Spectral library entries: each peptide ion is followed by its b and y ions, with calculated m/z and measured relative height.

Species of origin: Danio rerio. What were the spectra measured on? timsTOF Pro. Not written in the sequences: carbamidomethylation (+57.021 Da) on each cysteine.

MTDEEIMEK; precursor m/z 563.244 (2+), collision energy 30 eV
<pre>
233.095 16 (b2+)
276.155 22 (y2+)
348.122 23 (b3+)
407.196 100 (y3+)
477.165 20 (b4+)
520.280 25 (y4+)
606.208 15 (b5+)
649.323 38 (y5+)
719.292 10 (b6+)
778.365 48 (y6+)
850.332 26 (b7+)
893.392 75 (y7+)
994.440 27 (y8+)
</pre>

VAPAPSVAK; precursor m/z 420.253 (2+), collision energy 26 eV
<pre>
218.150 84 (y2+)
317.218 78 (y3+)
404.250 57 (y4+)
501.303 100 (y5+)
523.287 74 (b6+)
572.340 72 (y6+)
669.393 53 (y7+)
740.430 42 (y8+)
</pre>

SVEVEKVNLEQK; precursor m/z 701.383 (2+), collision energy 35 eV
<pre>
316.150 35 (b3+)
404.214 45 (y3+)
415.219 100 (b4+)
544.261 83 (b5+)
631.341 36 (y5+)
730.409 43 (y6+)
858.504 44 (y7+)
987.547 13 (y8+)
1215.658 12 (y10+)
</pre>

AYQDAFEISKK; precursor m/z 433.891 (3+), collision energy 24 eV
<pre>
235.108 18 (b2+)
275.208 44 (y2+)
362.240 50 (y3+)
363.166 17 (b3+)
376.221 17 (y6++)
411.740 38 (y7++)
469.253 31 (y8++)
475.324 93 (y4+)
478.193 23 (b4+)
533.282 43 (y9++)
549.230 5 (b5+)
604.366 100 (y5+)
614.814 37 (y10++)
751.435 38 (y6+)
822.472 10 (y7+)
937.499 14 (y8+)
1065.557 11 (y9+)
</pre>

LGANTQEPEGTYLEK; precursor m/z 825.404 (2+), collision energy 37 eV
<pre>
242.150 87 (b3+)
276.155 54 (y2+)
356.193 73 (b4+)
389.239 49 (y3+)
457.241 33 (b5+)
552.303 59 (y4+)
585.299 71 (b6+)
710.372 76 (y6+)
714.342 100 (b7+)
811.394 59 (b8+)
839.415 35 (y7+)
936.467 67 (y8+)
1065.510 16 (y9+)
1193.568 14 (y10+)
</pre>

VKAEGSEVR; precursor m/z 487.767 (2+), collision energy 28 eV
<pre>
228.171 27 (b2+)
274.187 24 (y2+)
299.208 3 (b3+)
428.250 5 (b4+)
485.272 6 (b5+)
490.262 17 (y4+)
547.283 45 (y5+)
676.326 66 (y6+)
701.346 9 (b7+)
747.363 100 (y7+)
800.415 7 (b8+)
875.458 10 (y8+)
</pre>

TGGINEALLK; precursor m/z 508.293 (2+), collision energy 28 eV
<pre>
216.098 6 (b3+)
260.197 31 (y2+)
329.182 1 (b4+)
373.281 4 (y3+)
443.225 1 (b5+)
444.318 3 (y4+)
572.267 9 (b6+)
573.361 4 (y5+)
643.305 3 (b7+)
687.404 100 (y6+)
756.389 1 (b8+)
800.488 5 (y7+)
857.509 8 (y8+)
869.473 1 (b9+)
914.531 9 (y9+)
</pre>